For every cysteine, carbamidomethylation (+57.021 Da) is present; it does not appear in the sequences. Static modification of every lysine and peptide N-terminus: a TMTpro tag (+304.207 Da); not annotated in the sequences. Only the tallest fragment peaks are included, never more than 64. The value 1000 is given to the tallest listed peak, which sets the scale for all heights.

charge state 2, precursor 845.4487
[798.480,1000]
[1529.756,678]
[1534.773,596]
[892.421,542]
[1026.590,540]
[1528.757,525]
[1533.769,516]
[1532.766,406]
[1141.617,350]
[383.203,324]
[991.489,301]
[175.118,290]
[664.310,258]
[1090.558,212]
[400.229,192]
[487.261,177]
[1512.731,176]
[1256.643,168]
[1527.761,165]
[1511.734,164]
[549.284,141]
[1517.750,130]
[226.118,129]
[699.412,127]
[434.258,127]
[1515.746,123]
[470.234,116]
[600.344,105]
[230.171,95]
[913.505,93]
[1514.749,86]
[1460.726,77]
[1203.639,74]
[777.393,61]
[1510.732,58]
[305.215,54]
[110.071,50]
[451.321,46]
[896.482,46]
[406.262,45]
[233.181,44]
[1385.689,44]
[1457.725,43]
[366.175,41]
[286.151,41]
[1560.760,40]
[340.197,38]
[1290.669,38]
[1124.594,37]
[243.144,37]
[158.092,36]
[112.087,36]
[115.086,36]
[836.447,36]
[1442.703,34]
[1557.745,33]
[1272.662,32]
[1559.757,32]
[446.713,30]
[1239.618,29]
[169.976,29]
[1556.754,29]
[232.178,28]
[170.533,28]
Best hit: EDDLDVVLSPQR (99%)
Modified residues: only the fixed ones
Mass error: -4.6 ppm
Cleavages seen: 10 of 11
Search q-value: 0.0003
From protein: Eukaryotic translation initiation factor 4E transporter (EIF4ENIF1, Q9NRA8)
Residues: 107-118
Taxon: Homo sapiens
Identified fragments:
y7: 798.48
b5: 892.42
y9: 1026.59
y10: 1141.62
y3-NH3: 383.20
b6: 991.49
y1: 175.12
b3: 664.31
b7: 1090.56
y3: 400.23
y4: 487.26
y11: 1256.64
b2: 549.28
int. PQ: 226.12
y6: 699.41
b1: 434.26
y4-NH3: 470.23
y5: 600.34
y8: 913.51
b8: 1203.64
b4: 777.39
whole tag: 305.22
y8-NH3: 896.48
a1: 406.26
y2-NH3: 286.15
b9: 1290.67
y10-NH3: 1124.59
y1-NH3: 158.09
imm R-NH3: 112.09
prec-H2O++: 836.45
b9-H2O: 1272.66
y11-NH3: 1239.62

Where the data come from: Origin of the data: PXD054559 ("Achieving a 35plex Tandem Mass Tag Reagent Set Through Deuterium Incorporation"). The sample under study is from Homo sapiens. Recorded for this sample: material: cells. The proteins had been digested by trypsin. Fragmentation technique: HCD.